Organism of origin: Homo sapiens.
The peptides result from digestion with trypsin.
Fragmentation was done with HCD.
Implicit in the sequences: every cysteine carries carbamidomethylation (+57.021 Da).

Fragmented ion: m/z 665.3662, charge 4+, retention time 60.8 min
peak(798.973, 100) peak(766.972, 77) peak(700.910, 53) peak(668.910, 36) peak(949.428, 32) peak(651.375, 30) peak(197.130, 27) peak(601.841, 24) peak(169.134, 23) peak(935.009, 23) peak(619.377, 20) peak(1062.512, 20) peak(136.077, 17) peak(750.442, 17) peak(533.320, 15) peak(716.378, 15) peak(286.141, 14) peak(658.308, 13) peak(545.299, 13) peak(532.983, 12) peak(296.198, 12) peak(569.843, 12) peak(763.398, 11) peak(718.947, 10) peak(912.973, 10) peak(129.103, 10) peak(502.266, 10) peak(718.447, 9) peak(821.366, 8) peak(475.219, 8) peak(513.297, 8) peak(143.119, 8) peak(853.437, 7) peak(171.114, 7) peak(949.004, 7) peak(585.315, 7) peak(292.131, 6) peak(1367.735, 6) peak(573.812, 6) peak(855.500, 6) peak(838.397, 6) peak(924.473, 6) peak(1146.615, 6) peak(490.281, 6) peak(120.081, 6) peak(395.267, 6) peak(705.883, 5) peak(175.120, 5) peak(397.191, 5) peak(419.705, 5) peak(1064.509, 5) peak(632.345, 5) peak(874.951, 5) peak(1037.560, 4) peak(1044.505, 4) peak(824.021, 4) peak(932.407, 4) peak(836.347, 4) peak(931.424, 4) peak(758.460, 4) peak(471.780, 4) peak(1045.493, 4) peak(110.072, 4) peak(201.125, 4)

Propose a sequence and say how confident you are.
LKEDGDYQLPVVVLM(+15.99)LNLPRSSR
Match confidence: 98%

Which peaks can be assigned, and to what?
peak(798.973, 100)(y14^2+) peak(766.972, 77)(y14-CH4SO^2+) peak(700.910, 53)(y12^2+) peak(668.910, 36)(y12-CH4SO^2+) peak(949.428, 32)(b8) peak(651.375, 30)(y11^2+) peak(197.130, 27)(PV internal) peak(601.841, 24)(y10^2+) peak(169.134, 23)(PV-CO internal) peak(935.009, 23)(?) peak(619.377, 20)(y11-CH4SO^2+) peak(1062.512, 20)(b9) peak(136.077, 17)(Y immonium) peak(750.442, 17)(y13^2+) peak(533.320, 15)(y14^3+ isotope) peak(716.378, 15)(?) peak(286.141, 14)(?) peak(658.308, 13)(b6) peak(545.299, 13)(y9^2+) peak(532.983, 12)(y14^3+) peak(296.198, 12)(PVV internal) peak(569.843, 12)(y10-CH4SO^2+) peak(763.398, 11)(?) peak(718.947, 10)(y13-CH4SO^2+ isotope) peak(912.973, 10)(?) peak(129.103, 10)(?) peak(502.266, 10)(YQLP internal) peak(718.447, 9)(y13-CH4SO^2+) peak(821.366, 8)(b7) peak(475.219, 8)(b8^2+) peak(513.297, 8)(y9-CH4SO^2+) peak(143.119, 8)(?) peak(853.437, 7)(?) peak(171.114, 7)(?) peak(949.004, 7)(?) peak(585.315, 7)(y5-NH3) peak(292.131, 6)(YQ internal) peak(1367.735, 6)(?) peak(573.812, 6)(?) peak(855.500, 6)(?) peak(838.397, 6)(?) peak(924.473, 6)(?) peak(1146.615, 6)(?) peak(490.281, 6)(?) peak(120.081, 6)(?) peak(395.267, 6)(PVVV internal) peak(705.883, 5)(?) peak(175.120, 5)(y1) peak(397.191, 5)(?) peak(419.705, 5)(?) peak(1064.509, 5)(?) peak(632.345, 5)(?) peak(874.951, 5)(?) peak(1037.560, 4)(?) peak(1044.505, 4)(b9-H2O) peak(824.021, 4)(?) peak(932.407, 4)(b8-NH3) peak(836.347, 4)(?) peak(931.424, 4)(b8-H2O) peak(758.460, 4)(?) peak(471.780, 4)(y8^2+) peak(1045.493, 4)(b9-NH3) peak(110.072, 4)(?) peak(201.125, 4)(?)

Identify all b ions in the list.
b6, b7, b8 and b9.